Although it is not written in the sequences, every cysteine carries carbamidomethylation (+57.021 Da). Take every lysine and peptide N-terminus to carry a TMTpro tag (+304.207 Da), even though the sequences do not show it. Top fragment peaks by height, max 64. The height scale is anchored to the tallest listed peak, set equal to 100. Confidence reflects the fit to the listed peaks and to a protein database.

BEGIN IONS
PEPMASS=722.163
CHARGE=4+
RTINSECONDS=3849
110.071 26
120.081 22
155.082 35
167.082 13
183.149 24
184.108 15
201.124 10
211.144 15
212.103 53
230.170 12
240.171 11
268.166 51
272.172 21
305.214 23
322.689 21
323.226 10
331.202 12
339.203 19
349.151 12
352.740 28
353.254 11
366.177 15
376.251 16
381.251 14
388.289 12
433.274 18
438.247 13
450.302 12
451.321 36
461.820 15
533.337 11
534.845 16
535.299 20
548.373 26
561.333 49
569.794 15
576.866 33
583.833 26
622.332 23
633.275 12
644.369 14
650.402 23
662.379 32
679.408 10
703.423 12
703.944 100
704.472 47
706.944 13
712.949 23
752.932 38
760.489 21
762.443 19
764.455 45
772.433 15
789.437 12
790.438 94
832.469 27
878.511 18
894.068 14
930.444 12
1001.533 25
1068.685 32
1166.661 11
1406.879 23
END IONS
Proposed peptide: AGQTQPNPGILPIQPALT[+79.9663]PRK (high, 99%)
Mods: phosphorylation on T18 | Molecular formula: C114[13C]14H216N31[15N]4O37P | Monoisotopic mass: 2884.6185 Da | Backbone bonds with an ion: 10 of 20 | Protein: AP2-associated protein kinase 1 (AAK1, Q2M2I8) | Organism: Homo sapiens | Neutral mass: 2884.623 Da | Order not fixed by the main ion series: P6-N7, P8-L11, P12-Q14, P15-T18, P19-R20
Fragment annotation: 155.082 = internal PG, 183.149 = internal LP-CO, 184.108 = internal PN-CO, 211.144 = internal LP, 212.103 = internal PN, 268.166 = internal PGI, 305.214 = cleaved tag, 339.203 = internal PIQ, 352.740 = y3 2+, 366.177 = internal PNPG, 376.251 = b1, 381.251 = internal PGIL, 433.274 = b2, 451.321 = y1, 533.337 = a3, 534.845 = y7-H3PO4 2+, 561.333 = b3, 583.833 = y7 2+, 644.369 = b4-H2O, 662.379 = b4, 703.944 = y10-H3PO4 2+, 704.472 = y3, 752.932 = y10 2+, 760.489 = y11-H3PO4 2+, 762.443 = a5, 772.433 = b5-H2O, 790.438 = b5, 894.068 = y14-H3PO4 2+, 1001.533 = b7, 1068.685 = y7-H3PO4, 1166.661 = y7, 1406.879 = y10-H3PO4

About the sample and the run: Organism of origin: Homo sapiens. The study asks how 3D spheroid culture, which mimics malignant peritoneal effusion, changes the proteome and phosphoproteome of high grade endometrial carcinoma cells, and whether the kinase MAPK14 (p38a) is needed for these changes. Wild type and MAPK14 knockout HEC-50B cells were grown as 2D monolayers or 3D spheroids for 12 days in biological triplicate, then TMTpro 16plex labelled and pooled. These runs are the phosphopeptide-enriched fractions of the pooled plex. Experimental condition: strain: HEC-50B; material: cells; time: 12 days culture; extract: phosphopeptides (Fe-NTA enrichment); mixed conditions: wild type and MAPK14 knockout, 2D monolayer and 3D spheroid; fraction: 3. Peptides were produced with trypsin as the protease. Instrument and fragmentation method: Orbitrap Exploris 480, HCD.